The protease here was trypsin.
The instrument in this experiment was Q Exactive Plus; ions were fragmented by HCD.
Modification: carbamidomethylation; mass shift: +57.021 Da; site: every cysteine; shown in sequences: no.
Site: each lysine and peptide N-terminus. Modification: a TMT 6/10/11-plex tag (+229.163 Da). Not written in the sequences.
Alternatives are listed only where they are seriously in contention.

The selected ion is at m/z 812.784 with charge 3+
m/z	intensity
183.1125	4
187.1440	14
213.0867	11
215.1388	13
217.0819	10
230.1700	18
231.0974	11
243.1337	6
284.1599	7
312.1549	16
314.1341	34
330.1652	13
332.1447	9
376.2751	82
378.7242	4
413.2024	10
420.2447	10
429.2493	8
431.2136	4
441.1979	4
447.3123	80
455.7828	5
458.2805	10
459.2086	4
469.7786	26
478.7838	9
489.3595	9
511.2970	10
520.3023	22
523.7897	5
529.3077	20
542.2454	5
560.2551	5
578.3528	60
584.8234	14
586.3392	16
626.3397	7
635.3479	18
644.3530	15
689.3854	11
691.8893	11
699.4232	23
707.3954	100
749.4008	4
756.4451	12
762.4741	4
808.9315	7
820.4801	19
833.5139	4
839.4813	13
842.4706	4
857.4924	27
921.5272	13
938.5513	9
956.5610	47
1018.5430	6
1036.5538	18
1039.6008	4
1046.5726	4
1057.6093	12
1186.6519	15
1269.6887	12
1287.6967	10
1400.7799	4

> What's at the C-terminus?
That is lysine (K).

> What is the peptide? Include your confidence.
LN[Deamidated]QIGTVTETLDTIEMAK
Probability correct: 95%

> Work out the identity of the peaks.
internal-TL-28	187.14
internal-TE-18	213.09
internal-TL	215.14
internal-DT	217.08
cleaved tag	230.17
internal-TE	231.10
internal-IE	243.13
internal-VTE-18	312.15
internal-TET-18	314.13
internal-VTE	330.17
internal-TET	332.14
y(1)	376.28
internal-TVTE	431.21
y(2)	447.31
b(2)	458.28
internal-ETLD	459.21
y(3)	578.35
b(3)	586.34
y(4)-18	689.39
b(4)	699.42
y(4)	707.40
b(5)	756.45
y(5)	820.48
b(6)-18	839.48
b(6)	857.49
y(6)	921.53
b(7)-18	938.55
b(7)	956.56
y(7)-18	1018.54
y(7)	1036.55
b(8)-18	1039.60
b(8)	1057.61
b(9)	1186.65
b(10)-18	1269.69
b(10)	1287.70
b(11)	1400.78

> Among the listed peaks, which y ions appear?
y1, y2, y3, y4, y5, y6 and y7.

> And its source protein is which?
Enolase (eno, A0A6P1ZJP1), residues 338 to 355.

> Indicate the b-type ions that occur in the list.
b2, b3, b4, b5, b6, b7, b8, b9, b10 and b11.

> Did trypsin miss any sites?
No missed sites.